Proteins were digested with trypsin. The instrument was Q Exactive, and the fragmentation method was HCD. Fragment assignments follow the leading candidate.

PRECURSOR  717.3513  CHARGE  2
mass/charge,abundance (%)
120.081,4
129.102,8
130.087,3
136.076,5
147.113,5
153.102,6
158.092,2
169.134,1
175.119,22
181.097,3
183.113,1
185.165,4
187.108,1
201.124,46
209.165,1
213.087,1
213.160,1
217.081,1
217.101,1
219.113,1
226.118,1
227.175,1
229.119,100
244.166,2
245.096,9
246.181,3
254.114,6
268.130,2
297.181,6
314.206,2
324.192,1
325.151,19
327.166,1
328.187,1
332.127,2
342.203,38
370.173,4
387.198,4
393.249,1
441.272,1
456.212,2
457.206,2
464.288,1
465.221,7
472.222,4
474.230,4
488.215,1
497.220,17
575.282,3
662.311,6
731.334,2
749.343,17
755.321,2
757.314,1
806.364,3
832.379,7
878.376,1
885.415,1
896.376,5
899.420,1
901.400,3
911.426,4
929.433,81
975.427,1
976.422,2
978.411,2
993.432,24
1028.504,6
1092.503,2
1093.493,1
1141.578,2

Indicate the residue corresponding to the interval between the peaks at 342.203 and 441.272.
The distance between the peaks is 99.069, which fits the residue mass of valine (V), 99.068.

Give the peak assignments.
175.119 y1 +R
387.198 y3 +PD
474.230 y4 +S
575.282 y5 +T
662.311 y6 +S
749.343 y7 +S
896.376 y8 +M[Oxidation]
993.432 y9 +P
497.220 y9 2+
1092.503 y10 +V
229.119 b2 +DL
342.203 b3 +L
441.272 b4 +V
158.092 y1-NH3
370.173 y3-NH3
457.206 y4-NH3
731.334 y7-H2O
832.379 y8-CH4SO
878.376 y8-H2O
929.433 y9-CH4SO
975.427 y9-H2O
465.221 y9-CH4SO 2+
488.215 y9-H2O 2+
1028.504 y10-CH4SO
324.192 b3-H2O
201.124 a2
314.206 a3
185.165 internal LV-CO
213.087 internal PD
213.160 internal LV
217.101 internal PM[Oxidation]-CO
227.175 internal LL
245.096 internal PM[Oxidation]
332.127 internal PM[Oxidation]S

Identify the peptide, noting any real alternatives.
{"DLLVPM[Oxidation]SSTSPDR": "almost certain"}